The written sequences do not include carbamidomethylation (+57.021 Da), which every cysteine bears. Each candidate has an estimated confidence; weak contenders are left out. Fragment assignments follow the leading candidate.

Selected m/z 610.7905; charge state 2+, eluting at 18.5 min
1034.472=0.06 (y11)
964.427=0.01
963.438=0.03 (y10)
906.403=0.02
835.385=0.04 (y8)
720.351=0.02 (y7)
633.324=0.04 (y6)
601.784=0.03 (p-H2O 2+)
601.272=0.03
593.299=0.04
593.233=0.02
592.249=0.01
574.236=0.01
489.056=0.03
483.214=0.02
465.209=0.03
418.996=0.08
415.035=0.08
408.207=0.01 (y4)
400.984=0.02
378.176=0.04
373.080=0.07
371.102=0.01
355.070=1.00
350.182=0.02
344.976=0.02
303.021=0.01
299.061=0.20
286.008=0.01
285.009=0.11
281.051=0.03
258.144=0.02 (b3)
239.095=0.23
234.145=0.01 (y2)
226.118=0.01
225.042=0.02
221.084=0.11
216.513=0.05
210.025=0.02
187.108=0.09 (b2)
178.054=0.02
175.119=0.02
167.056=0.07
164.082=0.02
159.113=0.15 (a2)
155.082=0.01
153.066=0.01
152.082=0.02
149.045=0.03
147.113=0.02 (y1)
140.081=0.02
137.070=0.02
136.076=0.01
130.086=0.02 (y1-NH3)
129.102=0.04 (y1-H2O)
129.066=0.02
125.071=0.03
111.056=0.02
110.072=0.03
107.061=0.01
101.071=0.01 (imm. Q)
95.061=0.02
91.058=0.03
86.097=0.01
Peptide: SVAGADSPQSSSK - firm, 99%
Chemical formula: C48H81N15O22
Precursor error: -1.3 ppm
Backbone bonds with an ion: 8 of 12
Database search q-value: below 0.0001
Source protein: Isoleucine--tRNA ligase, mitochondrial (Iars2, Q8BIJ6)
Position in protein: 44-56
Measured neutral mass: 1219.566 Da
Order not fixed by the main ion series: S1-V2, G4-A5, P8-Q9

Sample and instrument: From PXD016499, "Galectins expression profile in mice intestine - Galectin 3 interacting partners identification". Material from Mus musculus was analysed. Jejunum enterocyte lysates (Triton X-100/NP40); lactose-agarose pull-down with on-bead trypsin/LysC digestion, or Gal3-His Ni-NTA pull-down, SDS-PAGE band, in-gel digestion, StageTip desalting; nanoLC-MS/MS on Q Exactive HF-X or Orbitrap Fusion. Sample conditions: strain: C57BL/6; material: jejunum enterocytes. The proteins had been digested by trypsin. Tandem mass spectra were obtained by HCD.